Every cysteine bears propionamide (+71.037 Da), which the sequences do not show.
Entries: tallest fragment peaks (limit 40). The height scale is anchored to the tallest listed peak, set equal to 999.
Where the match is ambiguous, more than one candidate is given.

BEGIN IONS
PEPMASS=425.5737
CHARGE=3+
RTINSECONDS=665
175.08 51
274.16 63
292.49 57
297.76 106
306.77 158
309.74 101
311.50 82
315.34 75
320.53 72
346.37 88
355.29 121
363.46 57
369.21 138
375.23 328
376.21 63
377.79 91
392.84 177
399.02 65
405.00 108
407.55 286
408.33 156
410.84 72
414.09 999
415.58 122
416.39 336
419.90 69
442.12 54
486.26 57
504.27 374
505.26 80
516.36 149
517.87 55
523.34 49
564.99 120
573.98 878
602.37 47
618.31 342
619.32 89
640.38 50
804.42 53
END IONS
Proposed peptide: KDKVSVNETVR [very high, 99%]
Modified residues: none | Precursor error: +0.2 ppm | Intensity explained: 45% | Cleavages seen: 8 of 10 | Observed mass: 1273.699 Da | Residues the ladder does not order: K3-V4, S5-V6
Peak labels:
ion	m/z
y1	175.08
y2	274.16
y5^2	309.74
b3-NH3	355.29
y3	375.23
y3 M+1	376.21
y4-H2O	486.26
y4	504.27
y4 M+1	505.26
y9^2	516.36
y10-H2O^2	564.99
y10^2	573.98
y5	618.31
y5 M+1	619.32
b6-NH3	640.38
y7	804.42

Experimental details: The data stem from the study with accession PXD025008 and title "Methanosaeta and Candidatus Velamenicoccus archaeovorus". The sample: run type: fraction series; organism: Methanosaeta and Candidatus Velamenicoccus archaeovorus (enrichment culture); material: cells; medium: methanogenic medium with limonene as carbon source; fraction: gel slice 10. The proteins were cleaved with trypsin. The fragmentation method was CID, and the measurements were made on LTQ Orbitrap Velos. Fragments were measured at unit resolution, so match them within 0.5 m/z.